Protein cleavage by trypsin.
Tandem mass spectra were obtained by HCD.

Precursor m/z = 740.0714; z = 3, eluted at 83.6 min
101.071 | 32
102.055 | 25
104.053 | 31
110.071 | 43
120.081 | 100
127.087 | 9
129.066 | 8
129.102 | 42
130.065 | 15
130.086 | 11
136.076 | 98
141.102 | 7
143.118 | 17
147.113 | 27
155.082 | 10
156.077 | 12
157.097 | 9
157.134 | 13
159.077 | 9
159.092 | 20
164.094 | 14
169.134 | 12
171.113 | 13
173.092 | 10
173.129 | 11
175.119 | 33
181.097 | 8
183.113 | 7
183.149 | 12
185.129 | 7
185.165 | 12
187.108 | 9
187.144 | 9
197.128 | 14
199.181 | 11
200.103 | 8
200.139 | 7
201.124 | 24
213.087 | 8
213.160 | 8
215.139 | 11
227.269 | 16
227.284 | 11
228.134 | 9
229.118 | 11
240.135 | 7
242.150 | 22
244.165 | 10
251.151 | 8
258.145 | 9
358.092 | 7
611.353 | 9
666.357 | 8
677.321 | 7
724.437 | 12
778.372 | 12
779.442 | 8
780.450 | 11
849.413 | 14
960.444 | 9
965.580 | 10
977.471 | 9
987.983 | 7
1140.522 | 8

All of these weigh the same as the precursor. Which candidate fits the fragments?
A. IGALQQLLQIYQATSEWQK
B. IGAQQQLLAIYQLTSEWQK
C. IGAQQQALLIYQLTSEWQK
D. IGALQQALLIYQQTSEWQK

Result: A, IGALQQLLQIYQATSEWQK. Matches (b and y ions) = 10 for A, 5 for B, 5 for C and 6 for D.

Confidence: almost certain, 99%
Labelled peaks: 101.07 (imm Q), 102.06 (imm E), 129.10 (y1-H2O), 130.09 (y1-NH3), 136.08 (imm Y), 143.12 (a2), 147.11 (y1), 159.09 (imm W), 171.11 (b2), 242.15 (b3), 258.15 (y2-NH3), 611.35 (b6), 677.32 (y5), 724.44 (b7), 778.37 (y6), 849.41 (y7), 960.44 (y8-NH3), 965.58 (b9), 977.47 (y8)